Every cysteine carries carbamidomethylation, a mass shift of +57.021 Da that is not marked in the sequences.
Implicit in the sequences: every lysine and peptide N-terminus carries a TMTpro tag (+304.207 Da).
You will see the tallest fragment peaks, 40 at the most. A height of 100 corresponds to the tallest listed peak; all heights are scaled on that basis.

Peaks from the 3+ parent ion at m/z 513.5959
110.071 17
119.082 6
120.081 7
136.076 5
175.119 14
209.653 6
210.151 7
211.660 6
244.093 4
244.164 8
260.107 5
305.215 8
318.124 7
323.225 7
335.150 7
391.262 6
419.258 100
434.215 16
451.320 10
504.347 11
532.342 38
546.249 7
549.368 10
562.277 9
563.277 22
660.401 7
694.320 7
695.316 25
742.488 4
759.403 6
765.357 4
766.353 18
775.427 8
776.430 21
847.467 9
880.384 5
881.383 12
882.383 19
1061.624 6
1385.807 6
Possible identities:
  NLQDAMQVCR: near certain
Chemical formula: C56[13C]7H108N18[15N]2O20S2 | Mass error: -0.5 ppm | Cleavages seen: 8 of 9 | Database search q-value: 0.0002 | Protein: T-complex protein 1 subunit gamma (Cct3, Q6P502) | Measured neutral mass: 1537.766 Da
Ions assigned: y1 (175.119), QD internal (244.093), MQ internal (260.107), tag ion (305.215), y2-NH3 (318.124), y2 (335.150), a1 (391.262), b1 (419.258), y3 (434.215), a2 (504.347), b2 (532.342), y4 (562.277), b3 (660.401), b4 (775.427)

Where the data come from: Source organism: Rattus norvegicus. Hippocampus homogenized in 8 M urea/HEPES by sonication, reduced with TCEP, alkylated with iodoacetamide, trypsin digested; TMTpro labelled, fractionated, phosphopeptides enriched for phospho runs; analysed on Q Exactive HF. Sample details: material: hippocampus; time: young adult (8 weeks old at start); tmt mix: ethanol gavage and water gavage rats; fraction: 1. The enzyme used for digestion was trypsin. The measurements were made on Q Exactive HF.